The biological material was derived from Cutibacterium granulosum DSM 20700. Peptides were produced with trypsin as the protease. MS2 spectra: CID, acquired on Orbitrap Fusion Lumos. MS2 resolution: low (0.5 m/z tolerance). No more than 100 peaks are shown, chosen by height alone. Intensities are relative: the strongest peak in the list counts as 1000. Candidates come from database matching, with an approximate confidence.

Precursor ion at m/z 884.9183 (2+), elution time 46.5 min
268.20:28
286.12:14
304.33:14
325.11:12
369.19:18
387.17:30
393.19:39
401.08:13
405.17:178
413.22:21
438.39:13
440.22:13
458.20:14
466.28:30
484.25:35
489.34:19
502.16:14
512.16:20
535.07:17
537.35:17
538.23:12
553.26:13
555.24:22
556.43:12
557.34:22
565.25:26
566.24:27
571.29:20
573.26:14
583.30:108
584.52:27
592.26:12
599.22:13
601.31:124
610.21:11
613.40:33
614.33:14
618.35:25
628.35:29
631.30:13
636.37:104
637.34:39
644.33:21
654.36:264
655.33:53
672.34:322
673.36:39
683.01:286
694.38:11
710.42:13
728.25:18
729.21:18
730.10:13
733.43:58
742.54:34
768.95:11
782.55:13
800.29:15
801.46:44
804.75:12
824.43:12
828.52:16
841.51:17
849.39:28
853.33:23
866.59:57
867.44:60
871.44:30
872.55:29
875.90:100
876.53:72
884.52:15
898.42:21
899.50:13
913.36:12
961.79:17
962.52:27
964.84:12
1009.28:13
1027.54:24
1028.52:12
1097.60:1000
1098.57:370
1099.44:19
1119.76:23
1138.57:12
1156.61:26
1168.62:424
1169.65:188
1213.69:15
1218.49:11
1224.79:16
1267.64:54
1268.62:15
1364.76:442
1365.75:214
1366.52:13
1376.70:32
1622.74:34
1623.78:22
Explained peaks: b4-H2O (387.17), y3 (393.19), b4 (405.17), b5-H2O (484.25), b6-H2O (583.30), b6 (601.31), y5 (613.40), y5 iso1 (614.33), a7 (644.33), b7-H2O (654.36), b7 (672.34), b7 iso1 (673.36), y12(2+) (683.01), y13(2+) (733.43), y6 (742.54), y7-H2O (853.33), y7 (871.44), precursor-H2O(2+) (875.90), b9 (898.42), b9 iso1 (899.50), b10 (1027.54), b10 iso1 (1028.52), y9 (1097.60), y9 iso1 (1098.57), b11 (1156.61), y10 (1168.62), y10 iso1 (1169.65), y11 (1267.64), y11 iso1 (1268.62), y12 (1364.76), y12 iso1 (1365.75), b13 (1376.70), b15 (1622.74), b15 iso1 (1623.78)
Rank 1: STDTPVAPEEEGYFVK [0.99]
Elemental formula: C79H117N17O29
Monoisotopic mass: 1767.8203 Da
Explained intensity: 76%
Backbone bonds with an ion: 10 of 15
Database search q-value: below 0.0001
Precursor neutral mass: 1767.822 Da
Order not shown by the fragments: S1-D3, P8-E9, G12-Y13, F14-V15